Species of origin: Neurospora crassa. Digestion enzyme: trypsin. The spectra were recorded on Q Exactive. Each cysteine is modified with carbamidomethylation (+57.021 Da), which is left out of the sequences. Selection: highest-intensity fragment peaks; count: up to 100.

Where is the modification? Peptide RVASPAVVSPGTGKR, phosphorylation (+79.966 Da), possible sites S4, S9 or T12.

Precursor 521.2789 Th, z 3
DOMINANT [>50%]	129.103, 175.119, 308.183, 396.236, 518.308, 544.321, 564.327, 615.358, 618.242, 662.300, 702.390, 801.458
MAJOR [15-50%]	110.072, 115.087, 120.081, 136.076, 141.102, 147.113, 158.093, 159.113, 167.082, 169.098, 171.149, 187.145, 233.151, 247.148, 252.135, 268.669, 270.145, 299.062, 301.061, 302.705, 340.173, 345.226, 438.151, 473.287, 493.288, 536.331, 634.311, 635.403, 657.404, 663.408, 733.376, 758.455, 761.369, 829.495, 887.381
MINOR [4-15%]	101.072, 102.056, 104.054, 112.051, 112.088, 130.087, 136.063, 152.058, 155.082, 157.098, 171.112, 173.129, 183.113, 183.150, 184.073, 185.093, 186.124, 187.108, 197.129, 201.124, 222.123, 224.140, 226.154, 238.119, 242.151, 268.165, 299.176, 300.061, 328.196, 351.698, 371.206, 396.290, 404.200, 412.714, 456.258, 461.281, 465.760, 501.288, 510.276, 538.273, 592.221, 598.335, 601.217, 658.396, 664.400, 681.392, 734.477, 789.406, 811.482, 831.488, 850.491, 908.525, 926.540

A modification at S4 accounts for b6 at 662.300, y7 at 702.390 and y8 at 801.458, whereas one at S9 does not. The observation of y6 at 615.358, b6 at 662.300 and y7 at 702.390 is consistent with S4 and inconsistent with T12. The peptide is RVAS(ph)PAVVSPGTGKR; the site is S4.

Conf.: very strong
Assigned peaks:
112.088 imm R-NH3
120.081 b2-NH3^2
158.093 y1-NH3
175.119 y1
247.148 b5-H3PO4^2
268.165 PAV internal
299.176 y6-H2O^2
308.183 y6^2
351.698 y7^2
396.236 b4-H3PO4
461.281 y4
493.288 b5-H3PO4
518.308 y5
564.327 b6-H3PO4
598.335 y6-NH3
615.358 y6
634.311 a6
662.300 b6
702.390 y7
733.376 a7
761.369 b7
801.458 y8